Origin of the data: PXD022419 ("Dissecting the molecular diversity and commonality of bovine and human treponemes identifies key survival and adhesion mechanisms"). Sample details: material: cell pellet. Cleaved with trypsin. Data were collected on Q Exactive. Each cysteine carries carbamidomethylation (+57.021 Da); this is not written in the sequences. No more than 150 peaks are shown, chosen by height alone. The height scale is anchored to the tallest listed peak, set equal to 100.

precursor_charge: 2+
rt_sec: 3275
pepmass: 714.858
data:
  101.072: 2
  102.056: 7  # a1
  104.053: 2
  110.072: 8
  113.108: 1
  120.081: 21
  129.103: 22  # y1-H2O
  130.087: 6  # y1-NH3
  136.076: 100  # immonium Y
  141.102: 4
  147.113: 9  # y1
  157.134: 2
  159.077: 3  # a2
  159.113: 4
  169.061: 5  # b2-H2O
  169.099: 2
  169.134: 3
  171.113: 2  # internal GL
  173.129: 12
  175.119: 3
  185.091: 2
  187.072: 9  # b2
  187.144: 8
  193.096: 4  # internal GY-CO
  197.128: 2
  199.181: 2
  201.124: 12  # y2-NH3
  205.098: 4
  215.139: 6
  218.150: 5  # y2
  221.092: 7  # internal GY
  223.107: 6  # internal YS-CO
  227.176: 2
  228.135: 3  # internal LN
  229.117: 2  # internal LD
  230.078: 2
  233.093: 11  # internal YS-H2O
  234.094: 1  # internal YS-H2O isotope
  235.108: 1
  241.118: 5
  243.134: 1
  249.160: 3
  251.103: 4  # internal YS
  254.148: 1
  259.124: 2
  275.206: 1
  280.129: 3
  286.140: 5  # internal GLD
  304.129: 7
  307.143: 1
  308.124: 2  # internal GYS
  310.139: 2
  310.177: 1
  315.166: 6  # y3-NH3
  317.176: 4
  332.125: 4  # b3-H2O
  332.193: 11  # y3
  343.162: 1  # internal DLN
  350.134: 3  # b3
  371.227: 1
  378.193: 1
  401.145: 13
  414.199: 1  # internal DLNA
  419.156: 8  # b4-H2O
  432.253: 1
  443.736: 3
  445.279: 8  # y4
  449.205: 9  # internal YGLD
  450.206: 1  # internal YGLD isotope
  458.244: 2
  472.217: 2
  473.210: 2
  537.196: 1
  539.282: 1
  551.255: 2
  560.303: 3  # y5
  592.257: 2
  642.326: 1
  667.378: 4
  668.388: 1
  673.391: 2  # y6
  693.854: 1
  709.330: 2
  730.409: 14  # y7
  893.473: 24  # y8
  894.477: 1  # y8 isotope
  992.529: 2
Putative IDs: {"EGYSVYGLDLNAK": 0.99}
Modified residues: none
Residues the ladder does not order: E1-G2, S4-V5